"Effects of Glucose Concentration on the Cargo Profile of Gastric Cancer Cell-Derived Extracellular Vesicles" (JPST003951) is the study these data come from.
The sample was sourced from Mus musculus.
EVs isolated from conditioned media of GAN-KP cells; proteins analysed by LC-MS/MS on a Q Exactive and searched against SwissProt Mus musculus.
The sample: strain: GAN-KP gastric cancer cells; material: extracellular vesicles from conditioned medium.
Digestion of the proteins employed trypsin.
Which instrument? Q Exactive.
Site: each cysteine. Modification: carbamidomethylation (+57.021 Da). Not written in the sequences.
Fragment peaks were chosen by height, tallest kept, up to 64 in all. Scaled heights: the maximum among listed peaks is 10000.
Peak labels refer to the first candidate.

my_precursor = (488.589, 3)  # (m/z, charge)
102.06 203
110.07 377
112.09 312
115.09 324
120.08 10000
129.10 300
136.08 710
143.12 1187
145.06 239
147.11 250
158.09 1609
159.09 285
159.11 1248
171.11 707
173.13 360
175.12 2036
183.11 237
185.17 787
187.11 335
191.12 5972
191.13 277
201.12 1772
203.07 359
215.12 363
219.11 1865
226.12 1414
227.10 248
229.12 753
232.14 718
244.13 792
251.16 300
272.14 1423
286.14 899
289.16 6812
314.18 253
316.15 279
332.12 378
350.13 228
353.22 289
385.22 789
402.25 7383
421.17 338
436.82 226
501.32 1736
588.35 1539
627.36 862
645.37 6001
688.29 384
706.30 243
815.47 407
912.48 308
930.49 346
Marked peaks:
175.12 → y1
232.14 → y2
289.16 → y3
402.25 → y4
501.32 → y5
251.16 → y5^2
588.35 → y6
645.37 → y7
815.47 → y9
930.49 → y10
219.11 → b2
421.17 → b4
706.30 → b7
158.09 → y1-17
215.12 → y2-17
272.14 → y3-17
385.22 → y4-17
627.36 → y7-18
314.18 → y7-18^2
912.48 → y10-18
688.29 → b7-18
191.12 → a2
143.12 → int(GI-28)
145.06 → int(GS)
159.11 → int(SV-28)
171.11 → int(GI)
187.11 → int(SV)
201.12 → int(DL-28)
203.07 → int(SD)
226.12 → int(GSV-18)
229.12 → int(DL)
244.13 → int(GSV)
286.14 → int(LDG)
316.15 → int(SDL)
332.12 → int(FSD-18)
350.13 → int(FSD)
112.09 → immonium R-17
120.08 → immonium F
Ranking: {"AFSDLDGIGSVLGGR": "very high"}
PTMs: none | Elemental formula: C63H102N18O22 | Backbone bonds with an ion: 12 of 14 | Protein match: Prominin-1 (Prom1, O54990) | Taxon: Mus musculus | Measured neutral mass: 1462.745 Da | Residues the ladder does not order: A1-F2, S3-D4